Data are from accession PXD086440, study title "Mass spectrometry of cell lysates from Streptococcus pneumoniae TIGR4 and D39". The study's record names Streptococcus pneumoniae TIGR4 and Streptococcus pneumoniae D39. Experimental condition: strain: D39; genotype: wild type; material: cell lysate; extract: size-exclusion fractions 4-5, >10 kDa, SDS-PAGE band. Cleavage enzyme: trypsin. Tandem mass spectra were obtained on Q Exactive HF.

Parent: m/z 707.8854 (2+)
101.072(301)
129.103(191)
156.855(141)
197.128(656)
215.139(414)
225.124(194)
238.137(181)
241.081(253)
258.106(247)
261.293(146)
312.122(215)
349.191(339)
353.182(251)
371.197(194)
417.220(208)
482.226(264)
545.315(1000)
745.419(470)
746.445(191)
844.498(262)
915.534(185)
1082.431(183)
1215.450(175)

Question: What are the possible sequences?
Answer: EIQEAVSIPVMAK (99%)

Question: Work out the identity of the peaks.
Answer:
349.191 → y3
545.315 → y5
745.419 → y7
844.498 → y8
915.534 → y9
371.197 → b3
129.103 → y1-18
225.124 → b2-18
353.182 → b3-18
482.226 → b4-18
215.139 → a2
197.128 → internal-PV
101.072 → Q immonium

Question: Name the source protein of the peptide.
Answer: Pyridoxal 5'-phosphate synthase subunit PdxS (pdxS, Q04JN5, Streptococcus pneumoniae), residues 68 to 80.

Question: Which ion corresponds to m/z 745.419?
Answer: The peak at m/z 745.419 belongs to y7, i.e. the last 7 residues (SIPVMAK), charge 1+.

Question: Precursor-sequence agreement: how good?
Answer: The theoretical m/z is 707.8842, which gives an error of +1.8 ppm.